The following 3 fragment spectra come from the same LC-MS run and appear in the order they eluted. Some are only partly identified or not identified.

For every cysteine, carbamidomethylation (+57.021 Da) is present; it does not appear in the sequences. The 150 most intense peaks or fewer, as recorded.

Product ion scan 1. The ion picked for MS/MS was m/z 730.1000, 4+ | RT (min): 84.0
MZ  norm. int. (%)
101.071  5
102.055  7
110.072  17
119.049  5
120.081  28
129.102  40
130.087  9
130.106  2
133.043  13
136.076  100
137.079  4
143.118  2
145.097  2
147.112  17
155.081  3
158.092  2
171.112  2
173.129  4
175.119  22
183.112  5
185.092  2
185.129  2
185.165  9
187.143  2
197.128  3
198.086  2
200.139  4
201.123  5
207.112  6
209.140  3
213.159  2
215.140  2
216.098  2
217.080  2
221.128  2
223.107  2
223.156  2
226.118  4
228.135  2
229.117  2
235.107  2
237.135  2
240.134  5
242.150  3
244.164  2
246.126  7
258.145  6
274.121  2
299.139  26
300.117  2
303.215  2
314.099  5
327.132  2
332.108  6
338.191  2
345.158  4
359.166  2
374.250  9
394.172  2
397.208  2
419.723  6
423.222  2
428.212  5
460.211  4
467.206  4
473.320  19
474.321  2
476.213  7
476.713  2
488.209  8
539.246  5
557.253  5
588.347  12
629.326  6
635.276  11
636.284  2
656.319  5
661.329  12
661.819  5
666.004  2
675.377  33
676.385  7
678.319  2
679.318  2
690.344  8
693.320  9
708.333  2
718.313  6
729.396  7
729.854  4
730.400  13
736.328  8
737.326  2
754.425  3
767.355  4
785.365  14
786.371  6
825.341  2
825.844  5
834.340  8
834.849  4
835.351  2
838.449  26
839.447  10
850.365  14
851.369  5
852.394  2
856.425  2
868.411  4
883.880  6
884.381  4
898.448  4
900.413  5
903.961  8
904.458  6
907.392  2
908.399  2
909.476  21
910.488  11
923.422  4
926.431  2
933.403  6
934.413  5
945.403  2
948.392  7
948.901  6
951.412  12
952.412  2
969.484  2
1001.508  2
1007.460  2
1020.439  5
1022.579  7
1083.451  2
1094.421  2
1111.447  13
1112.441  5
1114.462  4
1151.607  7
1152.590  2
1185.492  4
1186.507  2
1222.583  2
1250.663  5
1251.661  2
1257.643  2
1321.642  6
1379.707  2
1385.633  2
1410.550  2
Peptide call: SRDEFTNTCPSDKEVEIAYSDVAKR - high, 99%
Explained peaks: 102.06 (imm E); 120.08 (imm F); 133.04 (imm C(cam)); 136.08 (imm Y); 137.08 (imm Y isotope); 143.12 (internal VA-CO); 158.09 (y1-NH3); 171.11 (internal VA); 175.12 (y1); 185.09 (internal PS); 185.13 (internal IA); 198.09 (internal TN-H2O); 200.14 (internal AK); 201.12 (internal EV-CO); 207.11 (internal AY-CO); 216.10 (internal TN); 229.12 (internal EV); 235.11 (internal AY); 240.13 (internal KE-H2O); 258.15 (internal KE); 300.12 (internal PSD); 303.22 (y2); 338.19 (y6++); 359.17 (b3); 374.25 (y3); 419.72 (y7++); 428.21 (internal PSDK); 460.21 (a4); 467.21 (b8-H2O++); 473.32 (y4); 474.32 (y4 isotope); 476.21 (b8++); 476.71 (b8++ isotope); 488.21 (b4); 557.25 (internal PSDKE); 588.35 (y5); 635.28 (b5); 636.28 (b5 isotope); 656.32 (y17+++); 675.38 (y6); 676.39 (y6 isotope); 708.33 (a6); 718.31 (b6-H2O); 736.33 (b6); 737.33 (b6 isotope); 825.34 (b14-H2O++); 825.84 (b14-NH3++); 834.34 (b14++); 834.85 (b14++ isotope); 835.35 (b14++ 2nd isotope); 838.45 (y7); 839.45 (y7 isotope); 850.37 (b7); 851.37 (b7 isotope); 883.88 (b15++); 884.38 (b15++ isotope); 903.96 (y16++); 904.46 (y16++ isotope); 909.48 (y8); 923.42 (a8); 933.40 (b8-H2O); 934.41 (b8-H2O isotope); 948.39 (b16++); 948.90 (b16++ isotope); 951.41 (b8); 952.41 (b8 isotope); 1083.45 (a9); 1094.42 (b9-NH3); 1111.45 (b9); 1112.44 (b9 isotope); 1151.61 (y10); 1250.66 (y11); 1251.66 (y11 isotope); 1379.71 (y12); 1410.55 (b12)

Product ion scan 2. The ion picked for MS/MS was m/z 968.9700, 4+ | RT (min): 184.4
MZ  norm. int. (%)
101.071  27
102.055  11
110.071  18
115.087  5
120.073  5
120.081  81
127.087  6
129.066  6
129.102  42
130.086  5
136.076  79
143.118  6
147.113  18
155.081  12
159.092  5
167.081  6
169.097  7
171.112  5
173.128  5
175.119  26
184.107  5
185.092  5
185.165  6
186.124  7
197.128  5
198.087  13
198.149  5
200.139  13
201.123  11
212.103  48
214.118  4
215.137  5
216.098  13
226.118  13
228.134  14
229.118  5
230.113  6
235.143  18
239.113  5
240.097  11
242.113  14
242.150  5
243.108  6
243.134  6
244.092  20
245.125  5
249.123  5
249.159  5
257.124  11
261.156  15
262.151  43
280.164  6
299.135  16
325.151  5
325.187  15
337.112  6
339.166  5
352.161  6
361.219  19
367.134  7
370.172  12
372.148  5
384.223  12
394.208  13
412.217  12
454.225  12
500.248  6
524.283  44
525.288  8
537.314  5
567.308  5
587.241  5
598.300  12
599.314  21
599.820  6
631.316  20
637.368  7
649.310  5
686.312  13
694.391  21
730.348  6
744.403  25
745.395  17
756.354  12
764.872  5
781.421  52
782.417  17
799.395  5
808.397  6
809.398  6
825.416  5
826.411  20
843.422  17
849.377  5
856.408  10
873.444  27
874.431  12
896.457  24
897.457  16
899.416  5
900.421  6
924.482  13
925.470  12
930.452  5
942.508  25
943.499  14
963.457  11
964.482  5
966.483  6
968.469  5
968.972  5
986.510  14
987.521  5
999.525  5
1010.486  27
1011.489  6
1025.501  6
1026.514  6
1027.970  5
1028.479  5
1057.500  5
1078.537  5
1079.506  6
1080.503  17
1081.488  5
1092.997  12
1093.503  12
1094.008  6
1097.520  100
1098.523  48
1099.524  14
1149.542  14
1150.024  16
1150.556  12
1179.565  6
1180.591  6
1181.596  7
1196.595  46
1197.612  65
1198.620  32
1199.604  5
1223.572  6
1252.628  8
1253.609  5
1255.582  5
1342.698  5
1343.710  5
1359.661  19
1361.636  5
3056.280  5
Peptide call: EEEIN(+0.98)LTRGPSGLGFNIVGGTDQQYVSNDSGIYVSR - low, 40% or EEEINLTRGPSGLGFN(+0.98)IVGGTDQQYVSNDSGIYVSR - very low, 35% or EEEINLTRGPSGLGFNIVGGTDQ(+0.98)QYVSNDSGIYVSR - very low, 5% or something else - very low, 20%
These differ only in where the modification sits.
Explained peaks for the first candidate: 101.07 (imm Q); 102.06 (a1); 120.08 (imm F); 136.08 (imm Y); 175.12 (y1); 198.09 (internal GGT-H2O); 214.12 (internal VGG); 216.10 (internal GGT); 228.13 (internal GLG); 242.11 (internal GPS); 245.13 (y2-NH3); 262.15 (y2); 299.14 (internal GPSG); 361.22 (y3); 384.22 (internal NIVG); 412.22 (internal PSGLG); 524.28 (y4); 525.29 (y4 isotope); 637.37 (y5); 694.39 (y6); 781.42 (y7); 782.42 (y7 isotope); 799.40 (y14-H2O++); 808.40 (y14++); 896.46 (y8); 897.46 (y8 isotope); 964.48 (b18++); 968.97 (parent++++); 1010.49 (y9); 1011.49 (y9 isotope); 1025.50 (b9-H2O); 1080.50 (y10-NH3); 1097.52 (y10); 1098.52 (y10 isotope); 1099.52 (y10 2nd isotope); 1179.57 (y11-NH3); 1196.60 (y11); 1359.66 (y12)

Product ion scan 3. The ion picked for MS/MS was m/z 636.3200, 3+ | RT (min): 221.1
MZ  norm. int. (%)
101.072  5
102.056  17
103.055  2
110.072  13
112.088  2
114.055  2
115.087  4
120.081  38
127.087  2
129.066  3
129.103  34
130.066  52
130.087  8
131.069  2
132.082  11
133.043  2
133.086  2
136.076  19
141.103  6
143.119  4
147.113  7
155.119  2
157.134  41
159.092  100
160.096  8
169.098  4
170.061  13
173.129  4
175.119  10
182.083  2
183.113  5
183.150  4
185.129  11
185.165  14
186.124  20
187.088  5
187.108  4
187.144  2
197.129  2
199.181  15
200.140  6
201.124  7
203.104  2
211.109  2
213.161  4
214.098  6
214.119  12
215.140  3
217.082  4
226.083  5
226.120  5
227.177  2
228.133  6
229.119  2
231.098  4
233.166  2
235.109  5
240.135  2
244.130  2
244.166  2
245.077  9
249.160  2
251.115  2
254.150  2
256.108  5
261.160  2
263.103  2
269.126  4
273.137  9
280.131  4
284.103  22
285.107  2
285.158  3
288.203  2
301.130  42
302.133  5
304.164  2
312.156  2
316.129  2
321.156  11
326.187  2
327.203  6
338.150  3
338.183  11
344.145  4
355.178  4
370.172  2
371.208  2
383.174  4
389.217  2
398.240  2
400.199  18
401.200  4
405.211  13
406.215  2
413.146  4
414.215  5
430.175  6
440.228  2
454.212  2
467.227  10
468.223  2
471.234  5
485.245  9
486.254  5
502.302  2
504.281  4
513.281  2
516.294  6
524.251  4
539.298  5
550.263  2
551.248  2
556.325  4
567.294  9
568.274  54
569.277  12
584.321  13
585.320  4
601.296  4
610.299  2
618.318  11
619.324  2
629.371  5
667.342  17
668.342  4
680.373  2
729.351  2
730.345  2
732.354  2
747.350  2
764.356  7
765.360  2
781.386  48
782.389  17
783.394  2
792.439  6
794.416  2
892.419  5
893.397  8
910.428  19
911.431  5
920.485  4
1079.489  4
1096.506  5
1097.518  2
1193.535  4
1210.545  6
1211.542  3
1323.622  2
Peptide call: AIWNVINWENVTERY - high, 99%
Explained peaks: 102.06 (imm E); 112.09 (imm R-NH3); 136.08 (imm Y); 157.13 (a2); 159.09 (imm W); 160.10 (imm W isotope); 182.08 (y1); 185.13 (b2); 321.16 (y2-NH3); 327.20 (internal NVI); 338.18 (y2); 371.21 (b3); 400.20 (internal WNV); 401.20 (internal WNV isotope); 414.22 (internal IWN); 430.18 (internal NWE); 467.23 (y3); 468.22 (b4-NH3); 513.28 (internal IWNV); 550.26 (y4-H2O); 551.25 (y4-NH3); 556.33 (a5); 567.29 (b5-NH3); 568.27 (y4); 569.28 (y4 isotope); 584.32 (b5); 585.32 (b5 isotope); 667.34 (y5); 668.34 (y5 isotope); 680.37 (b6-NH3); 764.36 (y6-NH3); 765.36 (y6-NH3 isotope); 781.39 (y6); 782.39 (y6 isotope); 783.39 (y6 2nd isotope); 794.42 (b7-NH3); 892.42 (y7-H2O); 893.40 (y7-NH3); 910.43 (y7); 911.43 (y7 isotope); 1079.49 (y8-NH3); 1096.51 (y8); 1097.52 (y8 isotope); 1193.54 (y9-NH3); 1210.55 (y9); 1211.54 (y9 isotope)

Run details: The specimen is from Homo sapiens. The sample: material: primary fibroblasts; treatment: interleukin 1-beta; extract: cytoplasmic fraction; method: Q Exactive, data-dependent, label-free. MS2 fragmentation method: HCD.